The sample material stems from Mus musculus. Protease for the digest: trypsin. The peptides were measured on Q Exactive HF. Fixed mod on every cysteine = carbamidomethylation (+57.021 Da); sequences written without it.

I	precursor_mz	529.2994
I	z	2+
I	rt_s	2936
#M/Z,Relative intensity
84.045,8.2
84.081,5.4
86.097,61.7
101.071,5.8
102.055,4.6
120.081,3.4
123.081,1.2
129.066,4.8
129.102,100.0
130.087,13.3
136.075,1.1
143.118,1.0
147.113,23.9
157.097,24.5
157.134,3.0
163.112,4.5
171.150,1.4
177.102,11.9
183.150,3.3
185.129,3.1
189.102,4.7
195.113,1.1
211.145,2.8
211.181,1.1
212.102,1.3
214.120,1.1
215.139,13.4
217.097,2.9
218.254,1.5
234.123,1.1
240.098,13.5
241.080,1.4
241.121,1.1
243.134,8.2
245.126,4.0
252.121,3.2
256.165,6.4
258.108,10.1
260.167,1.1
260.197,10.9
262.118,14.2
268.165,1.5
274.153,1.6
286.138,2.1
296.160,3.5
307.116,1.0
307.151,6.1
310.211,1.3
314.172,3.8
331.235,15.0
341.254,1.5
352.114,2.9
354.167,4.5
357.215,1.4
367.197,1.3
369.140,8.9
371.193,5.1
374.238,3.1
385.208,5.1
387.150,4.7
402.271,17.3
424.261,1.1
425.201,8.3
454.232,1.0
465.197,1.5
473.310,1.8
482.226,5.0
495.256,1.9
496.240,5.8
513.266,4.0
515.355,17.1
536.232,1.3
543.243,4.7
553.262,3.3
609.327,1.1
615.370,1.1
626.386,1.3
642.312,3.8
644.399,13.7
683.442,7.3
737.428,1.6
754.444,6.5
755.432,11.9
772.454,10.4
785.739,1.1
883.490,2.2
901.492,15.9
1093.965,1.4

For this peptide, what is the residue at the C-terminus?
Lysine [K].

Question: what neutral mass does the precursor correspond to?
Neutral mass: 1056.584 Da; formula: (m/z − 1.00728) × 2.

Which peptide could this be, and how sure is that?
[Carbamyl]-IEQELAAIK
Match probability: 90%
Close rivals: nothing close

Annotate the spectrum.
mz,ion
84.045,immonium E-H2O
84.081,immonium K-NH3
86.097,immonium L/I
101.071,immonium Q
102.055,immonium E
129.102,a1
130.087,y1-NH3
147.113,y1
157.097,b1
157.134,int. LA-CO
185.129,int. LA
215.139,int. EL-CO
240.098,int. EQ-H2O
243.134,int. EL
256.165,int. LAA
258.108,int. EQ
260.197,y2
286.138,b2
296.160,int. ELA-H2O
314.172,int. ELA
331.235,y3
369.140,int. EQE-H2O
371.193,int. QEL
385.208,int. ELAA
387.150,int. EQE
402.271,y4
515.355,y5
543.243,b4
626.386,y6-H2O
644.399,y6
754.444,y7-H2O
755.432,y7-NH3
772.454,y7
883.490,y8-H2O
901.492,y8

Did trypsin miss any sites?
Missed sites: 0.

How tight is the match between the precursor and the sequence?
The calculated value is m/z 529.2980, and the resulting error is +2.6 ppm.

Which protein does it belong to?
Collagen alpha-1(XII) chain (Col12a1, Q60847), residues 620 to 628.

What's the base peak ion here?
The signal at m/z 129.102 corresponds to a1, namely the first residue (I), charge 1+, minus CO.